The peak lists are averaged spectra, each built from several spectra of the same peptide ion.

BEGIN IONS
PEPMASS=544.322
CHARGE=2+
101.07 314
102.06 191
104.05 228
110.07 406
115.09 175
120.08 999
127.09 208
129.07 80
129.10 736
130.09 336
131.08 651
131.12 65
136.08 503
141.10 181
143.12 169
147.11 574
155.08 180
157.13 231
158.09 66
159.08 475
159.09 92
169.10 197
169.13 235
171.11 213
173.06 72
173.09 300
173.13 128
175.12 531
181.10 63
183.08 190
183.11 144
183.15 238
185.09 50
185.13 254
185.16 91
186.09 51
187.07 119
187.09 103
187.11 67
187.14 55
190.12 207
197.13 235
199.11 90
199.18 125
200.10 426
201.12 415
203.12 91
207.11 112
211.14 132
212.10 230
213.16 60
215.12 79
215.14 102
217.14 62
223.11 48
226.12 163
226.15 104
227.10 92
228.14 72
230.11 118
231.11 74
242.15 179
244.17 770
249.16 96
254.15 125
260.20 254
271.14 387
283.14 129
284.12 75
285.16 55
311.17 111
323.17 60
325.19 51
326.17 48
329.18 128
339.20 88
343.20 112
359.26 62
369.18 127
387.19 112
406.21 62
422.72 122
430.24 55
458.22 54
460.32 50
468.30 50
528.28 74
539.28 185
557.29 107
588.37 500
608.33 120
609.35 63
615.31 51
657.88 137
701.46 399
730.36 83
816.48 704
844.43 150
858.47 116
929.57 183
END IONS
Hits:
- SAIDLGATVIK 99%
Elemental formula: C48H86N12O16
Theoretical neutral mass: 1086.6285 Da
Source protein: Acetyl-CoA acetyltransferase (atoB, P76461)
Location: 25-35
Residues the ladder does not order: S1-A2
Matched peaks:
* 129.10 = y(1)-18
* 130.09 = y(1)-17
* 131.08 = a(2)
* 147.11 = y(1)
* 159.08 = b(2)
* 212.10 = GAT-18 internal
* 230.11 = GAT internal
* 242.15 = LGA internal
* 244.17 = a(3)
* 254.15 = b(3)-18
* 260.20 = y(2)
* 329.18 = GATV internal
* 343.20 = LGAT internal
* 359.26 = y(3)
* 369.18 = b(4)-18
* 387.19 = b(4)
* 460.32 = y(4)
* 539.28 = b(6)-18
* 557.29 = b(6)
* 588.37 = y(6)
* 701.46 = y(7)
* 816.48 = y(8)
* 929.57 = y(9)

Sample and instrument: Biological source: Escherichia coli. Fragmentation method: HCD.